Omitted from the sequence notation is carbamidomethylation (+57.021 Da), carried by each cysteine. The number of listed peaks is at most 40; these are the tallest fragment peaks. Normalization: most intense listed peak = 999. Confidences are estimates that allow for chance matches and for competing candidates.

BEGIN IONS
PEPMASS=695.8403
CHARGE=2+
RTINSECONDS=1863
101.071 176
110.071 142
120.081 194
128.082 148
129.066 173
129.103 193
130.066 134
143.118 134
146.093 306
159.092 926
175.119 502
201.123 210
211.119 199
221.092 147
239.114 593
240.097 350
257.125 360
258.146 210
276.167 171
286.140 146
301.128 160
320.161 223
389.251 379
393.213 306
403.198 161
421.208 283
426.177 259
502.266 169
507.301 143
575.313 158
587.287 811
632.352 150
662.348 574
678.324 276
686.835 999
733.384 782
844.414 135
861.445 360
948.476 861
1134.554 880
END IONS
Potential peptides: {"QQWSQASADITR": "99%"}
Modifications: none
Elemental formula: C58H91N19O21
Mass error: +1.7 ppm
Explained intensity: 63%
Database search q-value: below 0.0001
Neutral mass: 1389.666 Da
Annotation: 101.07 is a1 | 159.09 is W immonium | 175.12 is y1 | 239.11 is b2-H2O | 240.10 is b2-NH3 | 257.13 is b2 | 276.17 is y2 | 389.25 is y3 | 426.18 is b3-NH3 | 575.31 is y5 | 662.35 is y6 | 686.84 is parent-H2O++ | 733.38 is y7 | 844.41 is y8-NH3 | 861.45 is y8 | 948.48 is y9 | 1134.55 is y10

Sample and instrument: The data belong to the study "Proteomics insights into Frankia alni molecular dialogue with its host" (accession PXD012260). The sample is from Frankia alni ACN14a. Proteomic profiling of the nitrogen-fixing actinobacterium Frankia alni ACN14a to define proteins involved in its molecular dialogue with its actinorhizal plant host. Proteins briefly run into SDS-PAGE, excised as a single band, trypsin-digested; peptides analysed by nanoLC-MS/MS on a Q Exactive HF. Experimental condition: strain: ACN14a. Proteolysis: trypsin.